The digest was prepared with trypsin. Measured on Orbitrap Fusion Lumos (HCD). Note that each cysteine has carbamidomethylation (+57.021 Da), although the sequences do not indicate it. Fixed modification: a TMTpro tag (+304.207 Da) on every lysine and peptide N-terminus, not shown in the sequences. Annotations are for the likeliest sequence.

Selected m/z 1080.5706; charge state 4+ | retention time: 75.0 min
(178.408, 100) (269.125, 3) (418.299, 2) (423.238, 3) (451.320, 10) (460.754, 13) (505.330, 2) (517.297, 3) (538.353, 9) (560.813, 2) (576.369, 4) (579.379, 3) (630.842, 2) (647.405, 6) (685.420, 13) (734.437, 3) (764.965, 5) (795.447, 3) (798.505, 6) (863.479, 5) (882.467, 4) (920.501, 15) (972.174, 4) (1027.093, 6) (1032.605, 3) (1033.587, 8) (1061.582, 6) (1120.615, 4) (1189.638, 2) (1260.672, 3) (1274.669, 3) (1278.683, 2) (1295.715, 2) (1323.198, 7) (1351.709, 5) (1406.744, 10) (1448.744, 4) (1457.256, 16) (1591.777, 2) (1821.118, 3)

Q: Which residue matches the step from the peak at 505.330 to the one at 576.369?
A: For a gap of 71.039, the match is alanine (A), with residue mass 71.037.

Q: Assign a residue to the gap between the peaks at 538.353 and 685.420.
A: They sit 147.067 apart, and that matches phenylalanine (F) (residue mass 147.068).

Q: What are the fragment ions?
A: 269.125: PNG internal, 451.320: y1, 505.330: b2, 538.353: y2, 576.369: b3, 647.405: b4, 685.420: y3, 734.437: b5, 798.505: y4, 863.479: b6, 882.467: y22 3+, 920.501: b7, 1032.605: y6, 1033.587: b8, 1061.582: y17 2+, 1120.615: b9, 1189.638: b10-H2O, 1260.672: b11-H2O, 1278.683: b11, 1351.709: y23 2+, 1406.744: b12, 1448.744: y25-NH3 2+, 1457.256: y25 2+

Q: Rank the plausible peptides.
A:
1. SLAASEGLSSAQPNGPPEAEPRPPQSPASTASFIFSK (0.98)

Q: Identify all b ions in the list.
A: b2, b3, b4, b5, b6, b7, b8, b9, b11 and b12.

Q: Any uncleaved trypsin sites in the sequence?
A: None present.

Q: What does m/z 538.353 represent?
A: The ion observed at m/z 538.353 is y2. It represents the last 2 residues (SK), charge 1+.

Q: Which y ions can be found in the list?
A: y1, y2, y3, y4, y6, y17, y22, y23 and y25.